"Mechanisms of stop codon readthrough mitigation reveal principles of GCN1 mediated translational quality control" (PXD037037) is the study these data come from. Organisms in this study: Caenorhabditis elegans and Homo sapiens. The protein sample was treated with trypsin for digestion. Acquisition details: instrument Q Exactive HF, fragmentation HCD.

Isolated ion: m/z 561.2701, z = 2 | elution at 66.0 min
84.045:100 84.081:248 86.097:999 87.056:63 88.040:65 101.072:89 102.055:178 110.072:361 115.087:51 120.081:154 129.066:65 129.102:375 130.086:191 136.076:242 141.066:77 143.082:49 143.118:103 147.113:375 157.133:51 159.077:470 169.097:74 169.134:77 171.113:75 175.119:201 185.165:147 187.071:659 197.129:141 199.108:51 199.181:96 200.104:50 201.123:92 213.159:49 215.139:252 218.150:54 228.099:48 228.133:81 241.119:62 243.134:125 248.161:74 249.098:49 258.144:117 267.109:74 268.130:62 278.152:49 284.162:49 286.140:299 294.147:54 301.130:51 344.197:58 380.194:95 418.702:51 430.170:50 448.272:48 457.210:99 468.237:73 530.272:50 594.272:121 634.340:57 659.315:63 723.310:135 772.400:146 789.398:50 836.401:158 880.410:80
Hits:
- DAVIEHYM(+15.99)K	99%
Formula: C49H76N12O16S; Mass error: +3.0 ppm; Intensity explained: 76%; Bond coverage: 7 of 8; Protein's organism: Caenorhabditis elegans; Precursor neutral mass: 1120.526 Da; Residues the ladder does not order: D1-A2
Explained peaks: y1 147.113, y2 294.147, y3 457.210, y4 594.272, y5 723.310, y6 836.401, y6^2+ 418.702, y7^2+ 468.237, b2 187.071, b3 286.140, y1-H2O 129.102, y1-NH3 130.086, y4-CH4SO 530.272, y5-CH4SO 659.315, y6-CH4SO 772.400, b3-H2O 268.130, a1 88.040, a2 159.077, a3 258.144, int(AV-CO) 143.118, int(AV) 171.113, int(VI-CO) 185.165, int(VI) 213.159, int(IE-CO) 215.139, int(IE) 243.134, int(EH-H2O) 249.098, int(EH) 267.109, int(HY) 301.130, int(IEH) 380.194, int(EHY) 430.170, immonium E-H2O 84.045, immonium K-NH3 84.081, immonium L/I 86.097, immonium E 102.055, immonium H 110.072, immonium Y 136.076